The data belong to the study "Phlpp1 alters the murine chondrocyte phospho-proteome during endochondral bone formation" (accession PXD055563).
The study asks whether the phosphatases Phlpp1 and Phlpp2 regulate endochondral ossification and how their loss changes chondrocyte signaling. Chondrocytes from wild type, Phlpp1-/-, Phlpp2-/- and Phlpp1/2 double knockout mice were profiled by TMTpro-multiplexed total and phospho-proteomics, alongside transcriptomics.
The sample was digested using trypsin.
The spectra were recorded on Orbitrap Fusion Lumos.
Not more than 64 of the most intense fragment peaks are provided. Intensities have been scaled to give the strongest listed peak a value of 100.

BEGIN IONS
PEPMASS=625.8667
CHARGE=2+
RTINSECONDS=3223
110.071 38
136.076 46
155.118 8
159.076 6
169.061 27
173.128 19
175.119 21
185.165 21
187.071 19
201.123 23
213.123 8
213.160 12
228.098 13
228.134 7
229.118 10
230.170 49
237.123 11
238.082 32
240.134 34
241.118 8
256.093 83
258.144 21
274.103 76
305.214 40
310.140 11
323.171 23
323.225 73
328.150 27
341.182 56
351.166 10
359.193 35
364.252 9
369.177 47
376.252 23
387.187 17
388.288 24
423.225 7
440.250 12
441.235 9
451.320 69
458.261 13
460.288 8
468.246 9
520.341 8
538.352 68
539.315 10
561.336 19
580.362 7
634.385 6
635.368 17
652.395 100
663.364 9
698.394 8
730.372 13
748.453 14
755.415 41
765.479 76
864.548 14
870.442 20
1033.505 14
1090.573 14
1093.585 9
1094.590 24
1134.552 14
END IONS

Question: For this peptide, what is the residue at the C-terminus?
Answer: That is lysine (K).

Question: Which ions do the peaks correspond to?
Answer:
- 451.320: y1 +K[+304.2071]
- 538.352: y2 +S
- 652.395: y3 +N
- 765.479: y4 +I
- 864.548: y5 +V
- 187.071: b2 +EG
- 274.103: b3 +S
- 387.187: b4 +L
- 520.341: y2-18
- 634.385: y3-18
- 635.368: y3-17
- 748.453: y4-17
- 169.061: b2-18
- 256.093: b3-18
- 369.177: b4-18
- 468.246: b5-18
- 159.076: a2
- 359.193: a4
- 173.128: internal SL-28
- 185.165: internal LV-28
- 201.123: internal SL
- 213.160: internal LV
- 228.134: internal IN
- 240.134: internal GSL-18
- 258.144: internal GSL
- 305.214: tag ion

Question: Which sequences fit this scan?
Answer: EGSLVINSK[+304.2071], probability 0.99

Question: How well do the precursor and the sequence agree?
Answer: Calculated m/z 625.8674 implies an error of -1.1 ppm.

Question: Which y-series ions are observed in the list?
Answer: y1, y2, y3, y4 and y5.

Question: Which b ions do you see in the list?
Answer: b2, b3 and b4.